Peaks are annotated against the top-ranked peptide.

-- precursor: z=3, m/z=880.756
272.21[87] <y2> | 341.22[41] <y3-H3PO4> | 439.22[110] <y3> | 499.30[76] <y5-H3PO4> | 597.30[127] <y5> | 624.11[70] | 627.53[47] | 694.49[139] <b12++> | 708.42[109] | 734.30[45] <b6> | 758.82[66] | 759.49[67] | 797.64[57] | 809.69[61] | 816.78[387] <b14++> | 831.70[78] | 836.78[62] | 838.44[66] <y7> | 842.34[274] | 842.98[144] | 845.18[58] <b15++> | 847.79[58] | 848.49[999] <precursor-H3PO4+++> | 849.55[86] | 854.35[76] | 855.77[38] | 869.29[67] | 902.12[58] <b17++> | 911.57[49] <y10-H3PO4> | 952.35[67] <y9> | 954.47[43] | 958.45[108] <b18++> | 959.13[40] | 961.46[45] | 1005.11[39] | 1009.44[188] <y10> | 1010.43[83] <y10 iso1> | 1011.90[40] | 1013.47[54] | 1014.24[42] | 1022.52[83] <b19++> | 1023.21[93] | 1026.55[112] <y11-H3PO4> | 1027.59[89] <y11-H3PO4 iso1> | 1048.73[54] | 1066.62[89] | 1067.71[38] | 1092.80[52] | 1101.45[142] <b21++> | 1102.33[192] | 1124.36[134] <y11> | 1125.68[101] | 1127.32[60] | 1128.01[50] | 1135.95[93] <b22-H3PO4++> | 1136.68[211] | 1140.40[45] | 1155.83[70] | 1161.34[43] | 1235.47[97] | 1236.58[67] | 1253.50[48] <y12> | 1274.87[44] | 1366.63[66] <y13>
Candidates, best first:
  DFVKEDDKALLIEDGGGLQSAS(+79.97)PR - 98%
PTMs: phosphorylation on S22 | Molecular formula: C110H179N30O43P | Intensity explained: 54% | Order not fixed by the main ion series: D1-D6, D7-L11, S20-A21, P23-R24

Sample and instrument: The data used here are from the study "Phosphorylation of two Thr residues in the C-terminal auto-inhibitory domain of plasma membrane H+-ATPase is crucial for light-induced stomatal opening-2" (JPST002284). The sample comes from Arabidopsis thaliana. Sample details: material: guard cell protoplasts; extract: phosphopeptide enrichment (HAMMOC titania). Protease used: trypsin. What were the spectra measured on? LTQ Orbitrap. Fragment m/z values are accurate only to about 0.5.